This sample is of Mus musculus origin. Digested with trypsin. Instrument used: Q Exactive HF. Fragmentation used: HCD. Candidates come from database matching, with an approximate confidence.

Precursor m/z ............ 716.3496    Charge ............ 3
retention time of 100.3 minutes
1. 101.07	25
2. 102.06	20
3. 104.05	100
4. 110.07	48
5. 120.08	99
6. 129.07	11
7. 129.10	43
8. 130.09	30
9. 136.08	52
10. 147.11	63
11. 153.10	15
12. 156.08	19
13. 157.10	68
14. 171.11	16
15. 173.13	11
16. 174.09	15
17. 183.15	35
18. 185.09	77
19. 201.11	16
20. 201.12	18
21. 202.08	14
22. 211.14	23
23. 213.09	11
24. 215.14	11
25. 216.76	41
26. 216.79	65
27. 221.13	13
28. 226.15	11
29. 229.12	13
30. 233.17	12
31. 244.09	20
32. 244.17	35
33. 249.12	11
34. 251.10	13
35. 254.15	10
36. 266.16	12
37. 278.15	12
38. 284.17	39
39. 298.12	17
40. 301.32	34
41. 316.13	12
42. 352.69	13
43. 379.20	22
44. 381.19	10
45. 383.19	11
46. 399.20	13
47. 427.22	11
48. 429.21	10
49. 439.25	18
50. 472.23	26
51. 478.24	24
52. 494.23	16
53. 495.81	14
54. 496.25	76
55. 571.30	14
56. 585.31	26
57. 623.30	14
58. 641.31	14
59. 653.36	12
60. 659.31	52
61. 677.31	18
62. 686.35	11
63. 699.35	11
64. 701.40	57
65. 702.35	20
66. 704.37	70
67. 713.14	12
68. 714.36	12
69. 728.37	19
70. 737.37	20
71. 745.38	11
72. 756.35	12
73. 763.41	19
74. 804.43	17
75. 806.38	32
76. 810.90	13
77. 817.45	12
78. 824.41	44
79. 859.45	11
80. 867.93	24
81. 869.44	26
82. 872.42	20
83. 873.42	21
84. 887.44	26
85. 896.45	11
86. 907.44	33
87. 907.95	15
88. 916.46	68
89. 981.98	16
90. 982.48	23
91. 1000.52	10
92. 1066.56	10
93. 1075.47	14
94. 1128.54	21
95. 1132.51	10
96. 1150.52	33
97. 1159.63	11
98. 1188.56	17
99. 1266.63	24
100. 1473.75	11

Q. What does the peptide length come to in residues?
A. Peptide length = 20 residues.

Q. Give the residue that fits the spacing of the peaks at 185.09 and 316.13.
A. Observed difference: 131.04. Matching residue: methionine (M). Residue mass: 131.04.

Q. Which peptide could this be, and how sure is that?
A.
1) SPMPSPFHGGSFTLPLDTMK | 99%

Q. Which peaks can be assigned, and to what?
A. 104.05 Imm-M, 120.08 Imm-F, 185.09 b2, 704.37 y6, 916.46 y17(2+), 157.10 a2, 147.11 y1, 110.07 Imm-H, 824.41 y15(2+), 129.10 y1-18, 130.09 y1-17, 1266.63 y12, 867.93 y16(2+), 982.48 y18(2+) M+1, 379.20 y3, 702.35 y13(2+), 439.25 internal-LPLD, 298.12 b3-18, 494.23 y4, 981.98 y18(2+), 907.95 y17-17(2+), 202.08 internal-GGS, 623.30 internal-PSPFHG, 352.69 y6(2+), 316.13 b3, 817.45 y7, 278.15 y2, 686.35 y6-18, 427.22 internal-PLDT, 429.21 internal-PSPF

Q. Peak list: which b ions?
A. b2 and b3.

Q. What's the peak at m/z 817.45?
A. m/z 817.45 corresponds to y7, i.e. the last 7 residues (LPLDTMK), charge 1+.

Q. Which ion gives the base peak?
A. Peak m/z 104.05 -> Imm-M: the immonium ion of methionine.